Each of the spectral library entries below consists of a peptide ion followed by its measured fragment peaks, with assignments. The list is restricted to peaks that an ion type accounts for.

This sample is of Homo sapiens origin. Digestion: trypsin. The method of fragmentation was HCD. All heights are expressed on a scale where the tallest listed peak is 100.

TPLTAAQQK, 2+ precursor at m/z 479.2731
101.072/8 (imm. Q);
129.103/43 (y_1-H2O);
130.087/7 (y_1-NH3);
147.113/18 (y_1);
171.113/45 (a_2);
181.098/5 (b_2-H2O);
183.149/33 (int(PL-CO));
187.145/9 (int(LT-CO));
199.108/29 (b_2);
211.145/18 (int(PL));
215.140/7 (int(LT));
257.162/5 (y_2-H2O);
258.145/12 (y_2-NH3);
275.172/10 (y_2);
294.182/11 (b_3-H2O);
312.192/23 (b_3);
372.190/6 (int(TAAQ));
385.220/4 (y_3-H2O);
386.205/9 (y_3-NH3);
395.228/7 (b_4-H2O);
403.232/4 (y_3);
413.239/4 (b_4);
419.744/20 (y_8-H2O 2+);
428.749/54 (y_8 2+);
470.264/5 (p-H2O 2+);
470.754/5 (p-NH3 2+);
474.266/15 (y_4);
545.305/37 (y_5);
646.353/100 (y_6);
741.422/4 (y_7-H2O);
742.416/4 (y_7-NH3);
759.437/67 (y_7);
856.488/9 (y_8)
How sure: 99%